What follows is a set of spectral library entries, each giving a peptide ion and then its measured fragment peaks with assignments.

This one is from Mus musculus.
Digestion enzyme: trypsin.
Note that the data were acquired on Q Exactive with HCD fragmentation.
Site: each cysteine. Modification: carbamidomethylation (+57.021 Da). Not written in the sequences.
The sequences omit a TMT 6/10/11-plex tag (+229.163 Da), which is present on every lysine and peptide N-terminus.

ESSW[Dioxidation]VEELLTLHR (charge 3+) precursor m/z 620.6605
102.06|0.431 <imm. E>
110.07|0.490 <imm. H>
146.06|0.476
158.09|0.111 <y1-NH3>
174.06|0.901
175.12|0.743 <y1>
191.08|0.095
197.13|0.087 <int. LT-H2O>
202.05|0.118
215.14|0.121 <int. LT>
229.12|0.114 <int. VE>
230.17|0.290 <intact tag>
241.08|0.225 <int. EE-H2O>
251.15|0.113 <int. LH>
252.15|0.179
259.09|0.144 <int. EE>
278.13|0.074
295.15|0.142 <y2-NH3>
312.18|0.226 <y2>
359.21|0.237 <b1>
376.28|0.110
425.26|0.263 <y3>
446.24|0.227 <b2>
464.27|0.092
526.31|0.740 <y4>
532.29|0.314
533.27|0.153 <b3>
550.30|0.711
577.35|0.093
639.39|0.590 <y5>
723.35|0.314 <a4>
733.33|0.089 <b4-H2O>
751.35|1.000 <b4>
752.48|0.230 <y6>
822.42|0.149 <a5>
850.41|0.327 <b5>
881.52|0.186 <y7>
979.46|0.234 <b6>
1010.57|0.091 <y8>
1108.50|0.167 <b7>
Estimated confidence: 0.90

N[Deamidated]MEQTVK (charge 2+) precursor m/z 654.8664
110.07|0.040
158.12|0.061
173.15|0.024
175.12|0.036
176.16|0.045
186.08|0.022
186.15|0.045
188.13|0.036
188.16|0.069
230.17|0.478 <intact tag>
248.18|0.228
273.21|0.223
344.19|0.023
345.20|1.000 <b1>
376.28|0.358 <y1>
475.34|0.123 <y2>
476.24|0.050 <b2>
576.39|0.107 <y3>
577.29|0.026 <a3>
605.28|0.071 <b3>
645.86|0.017 <precursor-H2O 2+>
686.44|0.018 <y4-H2O>
687.43|0.024 <y4-NH3>
704.45|0.056 <y4>
733.34|0.052 <b4>
790.36|0.018
806.40|0.020 <a5>
807.40|0.024
809.42|0.018
816.37|0.030 <b5-H2O>
833.49|0.032 <y5>
834.38|0.050 <b5>
915.45|0.023 <b6-H2O>
933.45|0.035 <b6>
964.53|0.244 <y6>
1079.56|0.029
1135.59|0.020
1150.59|0.027
1151.60|0.064
1153.60|0.093
Estimated confidence: 0.99

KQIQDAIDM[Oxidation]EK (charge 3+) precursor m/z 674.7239
176.16|0.027
188.16|0.030
230.17|0.405 <intact tag>
276.17|0.032
280.22|0.068
294.22|0.077 <b1 2+>
344.25|0.115
358.25|0.206 <b2 2+>
376.28|0.187 <y1>
400.79|0.184
414.79|0.138 <b3 2+>
464.82|0.059
478.82|0.117 <b4 2+>
500.34|0.045
505.32|0.085 <y2>
527.82|0.027 <b5-NH3 2+>
535.83|0.065
536.33|1.000 <b5 2+>
557.85|0.056
571.85|0.271 <b6 2+>
587.43|0.057 <b1>
588.36|0.307 <y3-CH4SO>
614.40|0.047
625.04|0.045
628.39|0.063 <b7 2+>
647.72|0.034
653.39|0.225 <precursor-CH4SO 3+>
685.91|0.173 <b8 2+>
703.38|0.198 <y4-CH4SO>
715.49|0.050 <b2>
816.47|0.056 <y5-CH4SO>
887.50|0.123 <y6-CH4SO>
892.51|0.027
900.52|0.039
901.02|0.085
913.53|0.026
914.53|0.051
916.54|0.040
1002.53|0.041 <y7-CH4SO>
1071.66|0.056 <b5>
Estimated confidence: 0.99

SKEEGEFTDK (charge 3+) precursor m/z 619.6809
102.06|0.065 <imm. E>
110.07|0.089
158.12|0.425
175.12|0.090
176.16|0.084
185.09|0.084
188.13|0.212
188.16|0.090
217.08|0.099
230.17|1.000 <intact tag>
283.17|0.065
297.17|0.215
339.71|0.073
340.19|0.069
353.71|0.440
367.23|0.275
375.25|0.126
376.28|0.552 <y1>
388.26|0.065
402.26|0.080 <b3 2+>
403.24|0.072
432.27|0.197
444.76|0.095
466.78|0.116 <b4 2+>
488.30|0.119
491.30|0.101 <y2>
545.81|0.107
559.81|0.183 <b6 2+>
592.35|0.083 <y3>
593.32|0.139
706.41|0.162
739.42|0.074 <y4>
741.38|0.089 <b9 2+>
741.88|0.090 <b9 2+ iso1>
805.48|0.077
841.95|0.070
849.95|0.073
850.45|0.164 <y5-H2O>
850.95|0.219
925.48|0.065 <y6>
Estimated confidence: 0.99

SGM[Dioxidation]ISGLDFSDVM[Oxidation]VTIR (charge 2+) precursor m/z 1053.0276
110.07|0.122
120.08|0.243 <imm. F>
136.08|0.139
158.09|0.101 <y1-NH3>
175.12|0.447 <y1>
183.11|0.072
187.14|0.120 <int. TI-CO>
188.16|0.079
215.14|0.088 <int. TI>
230.17|0.749 <intact tag>
235.11|0.081 <int. FS>
271.18|0.084 <y2-NH3>
288.20|0.187 <y2>
317.20|0.151 <b1>
372.22|0.079 <y3-NH3>
374.22|0.149 <b2>
376.28|0.128
389.25|0.075 <y3>
488.32|0.095 <y4>
509.26|0.108 <a3>
531.30|0.074
537.25|0.452 <b3>
571.36|0.069 <y5-CH4SO>
602.33|0.065
622.34|0.274 <a4>
650.34|0.237 <b4>
670.42|0.677 <y6-CH4SO>
737.37|0.220 <b5>
794.39|0.173 <b6>
879.48|0.095 <a7>
907.47|0.127 <b7>
1000.50|0.081
1012.53|0.091
1019.55|0.288 <y9-CH4SO>
1021.03|0.659 <precursor-CH4SO 2+>
1021.53|1.000 <precursor-CH4SO 2+ iso1>
1022.51|0.560 <b8>
1371.63|0.205 <b11>
1391.72|0.090 <y13-CH4SO>
1886.92|0.065
Estimated confidence: 0.90